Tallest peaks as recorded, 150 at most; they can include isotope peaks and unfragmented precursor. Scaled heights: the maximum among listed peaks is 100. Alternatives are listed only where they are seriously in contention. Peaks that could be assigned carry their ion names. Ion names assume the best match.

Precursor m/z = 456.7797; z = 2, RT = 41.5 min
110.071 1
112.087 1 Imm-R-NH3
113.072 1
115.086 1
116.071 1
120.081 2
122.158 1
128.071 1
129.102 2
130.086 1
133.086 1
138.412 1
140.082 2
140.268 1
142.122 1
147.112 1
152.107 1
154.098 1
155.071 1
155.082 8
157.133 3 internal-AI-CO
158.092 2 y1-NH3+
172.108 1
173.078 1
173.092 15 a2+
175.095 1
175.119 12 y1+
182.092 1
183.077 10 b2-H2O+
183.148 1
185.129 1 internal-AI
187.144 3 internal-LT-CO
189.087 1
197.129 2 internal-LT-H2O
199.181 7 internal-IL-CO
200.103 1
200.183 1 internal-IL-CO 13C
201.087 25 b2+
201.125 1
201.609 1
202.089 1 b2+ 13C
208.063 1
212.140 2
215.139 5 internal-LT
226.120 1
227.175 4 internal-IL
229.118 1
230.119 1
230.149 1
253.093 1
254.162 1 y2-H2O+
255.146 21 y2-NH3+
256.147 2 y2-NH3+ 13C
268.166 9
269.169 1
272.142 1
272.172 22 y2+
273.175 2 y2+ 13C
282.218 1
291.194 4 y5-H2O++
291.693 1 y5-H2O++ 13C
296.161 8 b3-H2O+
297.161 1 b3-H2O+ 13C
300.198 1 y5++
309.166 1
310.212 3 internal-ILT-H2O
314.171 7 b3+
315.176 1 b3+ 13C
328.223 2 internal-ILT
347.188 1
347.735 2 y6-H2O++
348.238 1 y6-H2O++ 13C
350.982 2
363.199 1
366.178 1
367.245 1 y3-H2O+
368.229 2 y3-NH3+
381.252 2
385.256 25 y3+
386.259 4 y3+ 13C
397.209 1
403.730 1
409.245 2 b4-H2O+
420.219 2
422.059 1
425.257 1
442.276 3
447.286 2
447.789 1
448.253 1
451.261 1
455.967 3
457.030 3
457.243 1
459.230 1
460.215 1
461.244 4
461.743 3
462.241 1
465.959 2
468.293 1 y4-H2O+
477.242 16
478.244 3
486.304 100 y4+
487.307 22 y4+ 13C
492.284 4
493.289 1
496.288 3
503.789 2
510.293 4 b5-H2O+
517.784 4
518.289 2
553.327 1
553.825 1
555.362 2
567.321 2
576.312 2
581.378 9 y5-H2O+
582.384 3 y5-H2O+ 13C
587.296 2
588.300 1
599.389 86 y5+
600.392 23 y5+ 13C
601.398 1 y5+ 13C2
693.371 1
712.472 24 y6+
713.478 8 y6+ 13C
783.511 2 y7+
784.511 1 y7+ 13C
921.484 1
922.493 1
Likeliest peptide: Q(+0.98)AILTLPR (0.99)
PTMs: deamidation on Q1
Mass error: +0.9 ppm
Cleavages seen: 7 of 7
Source protein: Cas scaffolding protein family member 4 (CASS4, Q9NQ75)
Location: 153-160
Measured neutral mass: 911.545 Da
Stretches of unproven order: none

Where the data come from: In terms of species, the sample is from Homo sapiens. Digested with trypsin. The spectra were recorded with HCD fragmentation.